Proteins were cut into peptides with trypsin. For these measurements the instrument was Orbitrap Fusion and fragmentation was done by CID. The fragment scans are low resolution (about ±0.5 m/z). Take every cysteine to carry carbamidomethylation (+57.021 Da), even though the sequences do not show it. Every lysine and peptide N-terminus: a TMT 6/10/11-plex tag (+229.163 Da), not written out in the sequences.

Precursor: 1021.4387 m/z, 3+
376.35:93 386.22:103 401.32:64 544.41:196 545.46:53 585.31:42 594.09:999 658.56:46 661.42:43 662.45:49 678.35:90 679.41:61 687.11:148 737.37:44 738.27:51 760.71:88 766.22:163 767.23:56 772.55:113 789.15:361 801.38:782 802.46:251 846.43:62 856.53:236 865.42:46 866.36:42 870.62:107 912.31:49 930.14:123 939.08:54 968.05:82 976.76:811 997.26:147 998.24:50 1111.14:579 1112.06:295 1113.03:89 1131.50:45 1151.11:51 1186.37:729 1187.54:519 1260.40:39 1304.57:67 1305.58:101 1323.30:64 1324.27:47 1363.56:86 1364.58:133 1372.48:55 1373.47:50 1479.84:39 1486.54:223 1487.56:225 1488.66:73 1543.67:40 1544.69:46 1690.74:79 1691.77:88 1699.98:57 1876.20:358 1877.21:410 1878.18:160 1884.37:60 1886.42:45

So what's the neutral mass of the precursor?
Neutral mass: 3061.294 Da; formula: (m/z − 1.00728) × 3.

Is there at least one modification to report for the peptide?
Modifications to report: none.

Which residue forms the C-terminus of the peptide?
Residue: lysine (K).

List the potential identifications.
SECCCANPDYGFGEPCQPCPAK (firm, 99%)

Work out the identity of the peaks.
594.09 y8^2
976.76 y15^2
801.38 y5
1186.37 y8
1111.14 b7
1187.54 y8 isotope
789.15 y12^2
1112.06 b7 isotope
802.46 y5 isotope
1487.56 b10 isotope
1486.54 b10
544.41 y3
766.22 b4
687.11 y10^2 or y4-17
997.26 b6
1364.58 y21-18^2
772.55 b11^2
870.62 y13^2
1305.58 b9-18
376.35 y1
760.71 y11^2
1691.77 b12 isotope
1690.74 b12
1323.30 b9
401.32 y5^2
767.23 b4 isotope
1372.48 y10
939.08 b14^2
545.46 y3 isotope
738.27 a4
998.24 b6 isotope
1324.27 b9 isotope
865.42 b13-18^2
1544.69 b11 isotope
1131.50 b17^2
1543.67 b11